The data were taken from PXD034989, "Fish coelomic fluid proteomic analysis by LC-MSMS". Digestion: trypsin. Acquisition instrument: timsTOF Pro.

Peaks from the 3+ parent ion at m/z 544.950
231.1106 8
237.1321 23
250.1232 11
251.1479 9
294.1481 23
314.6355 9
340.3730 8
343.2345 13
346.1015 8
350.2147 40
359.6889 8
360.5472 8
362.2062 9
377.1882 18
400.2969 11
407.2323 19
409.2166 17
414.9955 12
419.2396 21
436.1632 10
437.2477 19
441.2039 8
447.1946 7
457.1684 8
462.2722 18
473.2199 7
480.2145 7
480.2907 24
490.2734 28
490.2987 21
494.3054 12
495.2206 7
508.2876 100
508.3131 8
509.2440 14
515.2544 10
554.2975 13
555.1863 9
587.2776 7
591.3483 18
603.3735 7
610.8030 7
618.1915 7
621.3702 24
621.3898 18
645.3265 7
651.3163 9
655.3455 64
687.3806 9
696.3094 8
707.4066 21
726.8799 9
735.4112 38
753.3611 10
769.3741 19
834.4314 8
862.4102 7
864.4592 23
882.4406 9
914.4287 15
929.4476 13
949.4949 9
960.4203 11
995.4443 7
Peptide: VHLSAINENTFLM(+15.99)K (prob. 0.99)
Chemical formula: C72H117N19O22S
Calculated mass: 1631.8341 Da
Bond coverage: 11 of 13
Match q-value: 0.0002
Source protein: Vitellogenin (LOC113039914, A0A6P6J2U4)
Protein positions: 58-71
Order not shown by the fragments: V1-H2, M13-K14
Peak labels:
231.1106 8 ?
237.1321 23 b2
250.1232 11 ?
251.1479 9 HL internal
294.1481 23 y2
314.6355 9 ?
340.3730 8 ?
343.2345 13 y3-64
346.1015 8 ?
350.2147 40 b3
359.6889 8 ?
360.5472 8 ?
362.2062 9 TFL internal
377.1882 18 ?
400.2969 11 ?
407.2323 19 y3
409.2166 17 HLSA internal
414.9955 12 ?
419.2396 21 b4-18
436.1632 10 ?
437.2477 19 b4
441.2039 8 y7-17^2+
447.1946 7 ?
457.1684 8 ?
462.2722 18 ?
473.2199 7 ?
480.2145 7 ?
480.2907 24 a5
490.2734 28 b5-18
490.2987 21 y4-64
494.3054 12 ?
495.2206 7 ?
508.2876 100 b5
508.3131 8 ?
509.2440 14 TFLM(+15.99) internal
515.2544 10 ?
554.2975 13 y4
555.1863 9 ?
587.2776 7 ?
591.3483 18 y5-64
603.3735 7 ?
610.8030 7 ?
618.1915 7 ?
621.3702 24 b6
621.3898 18 ?
645.3265 7 ?
651.3163 9 ?
655.3455 64 y5
687.3806 9 ?
696.3094 8 ?
707.4066 21 ?
726.8799 9 ?
735.4112 38 b7
753.3611 10 ?
769.3741 19 ?
834.4314 8 y7-64
862.4102 7 ?
864.4592 23 b8
882.4406 9 ?
914.4287 15 ?
929.4476 13 ?
949.4949 9 ?
960.4203 11 ?
995.4443 7 y8-17